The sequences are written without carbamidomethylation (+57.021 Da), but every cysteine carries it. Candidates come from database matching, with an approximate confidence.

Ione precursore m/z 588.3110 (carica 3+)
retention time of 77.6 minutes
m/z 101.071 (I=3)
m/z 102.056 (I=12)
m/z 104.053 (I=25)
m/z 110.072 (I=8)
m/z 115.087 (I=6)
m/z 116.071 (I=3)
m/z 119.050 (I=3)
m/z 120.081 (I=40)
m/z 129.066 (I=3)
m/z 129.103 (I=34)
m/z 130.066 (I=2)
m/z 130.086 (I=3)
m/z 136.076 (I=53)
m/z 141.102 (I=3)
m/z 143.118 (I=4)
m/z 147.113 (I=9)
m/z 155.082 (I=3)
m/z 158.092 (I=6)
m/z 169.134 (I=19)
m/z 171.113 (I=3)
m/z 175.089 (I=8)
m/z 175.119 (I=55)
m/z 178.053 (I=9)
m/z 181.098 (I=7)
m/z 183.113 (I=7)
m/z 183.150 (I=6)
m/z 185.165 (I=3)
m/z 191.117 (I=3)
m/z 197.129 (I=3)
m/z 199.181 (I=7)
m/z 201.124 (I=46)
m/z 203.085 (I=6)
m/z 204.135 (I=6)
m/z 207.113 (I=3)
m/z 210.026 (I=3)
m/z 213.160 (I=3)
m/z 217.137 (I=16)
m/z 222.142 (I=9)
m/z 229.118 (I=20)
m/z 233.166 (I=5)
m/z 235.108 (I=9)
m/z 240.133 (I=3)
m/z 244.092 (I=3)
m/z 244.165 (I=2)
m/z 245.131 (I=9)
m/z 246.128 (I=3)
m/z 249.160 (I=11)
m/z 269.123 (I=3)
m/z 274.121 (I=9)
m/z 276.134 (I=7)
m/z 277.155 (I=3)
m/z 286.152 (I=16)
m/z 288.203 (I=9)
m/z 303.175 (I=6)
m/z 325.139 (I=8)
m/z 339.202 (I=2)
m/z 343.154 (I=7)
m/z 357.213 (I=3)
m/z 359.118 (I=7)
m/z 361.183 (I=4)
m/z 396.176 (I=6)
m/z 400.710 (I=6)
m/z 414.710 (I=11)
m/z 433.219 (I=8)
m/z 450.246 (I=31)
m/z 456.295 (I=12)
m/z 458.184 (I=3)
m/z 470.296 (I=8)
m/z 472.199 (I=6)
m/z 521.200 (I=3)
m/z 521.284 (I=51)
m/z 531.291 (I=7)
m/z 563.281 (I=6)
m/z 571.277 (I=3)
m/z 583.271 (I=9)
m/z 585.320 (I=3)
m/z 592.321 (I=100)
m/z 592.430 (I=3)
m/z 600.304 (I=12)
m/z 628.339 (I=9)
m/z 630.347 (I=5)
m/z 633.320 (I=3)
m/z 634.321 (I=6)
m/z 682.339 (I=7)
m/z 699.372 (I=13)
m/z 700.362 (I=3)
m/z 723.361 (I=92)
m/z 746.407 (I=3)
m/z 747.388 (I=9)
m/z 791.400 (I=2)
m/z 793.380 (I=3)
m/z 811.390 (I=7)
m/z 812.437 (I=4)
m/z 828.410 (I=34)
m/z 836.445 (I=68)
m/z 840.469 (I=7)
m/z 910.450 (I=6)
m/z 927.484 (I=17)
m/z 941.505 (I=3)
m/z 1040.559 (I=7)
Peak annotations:
  101.071 imm. Q
  102.056 imm. E
  104.053 imm. M
  120.081 imm. F
  158.092 y1-17
  175.089 MA-28 internal
  175.119 y1
  185.165 VL-28 internal
  201.124 a2
  203.085 MA internal
  213.160 VL internal
  217.137 LM-28 internal
  229.118 b2
  244.092 NE internal
  245.131 LM internal
  274.121 MAA internal
  276.134 FQ internal
  286.152 y2-17
  303.175 y2
  339.202 b3-18
  357.213 b3
  359.118 DNE internal
  414.710 b7^2
  433.219 y3-17
  450.246 y3
  470.296 b4
  521.284 y4
  585.320 b5
  592.321 y5
  682.339 b6-17
  699.372 b6
  723.361 y6
  811.390 b7-17
  828.410 b7
  836.445 y7
  910.450 b8-17
  927.484 b8
  1040.559 b9
Sequences that fit:
1. VEKIDNEVLMAAFQR (confidence 99%)
Monoisotopic mass: 1761.9084 Da | Mass error: +1.6 ppm | Matched intensity: 65% | Protein: Protein mono-ADP-ribosyltransferase PARP9 (PARP9, Q8IXQ6) | Species: Homo sapiens

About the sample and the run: Species: Homo sapiens. Recorded for this sample: material: colon tissue; method: LC-MS/MS, Q Exactive HF. Digestion enzyme: trypsin. Precursor fragmentation: HCD.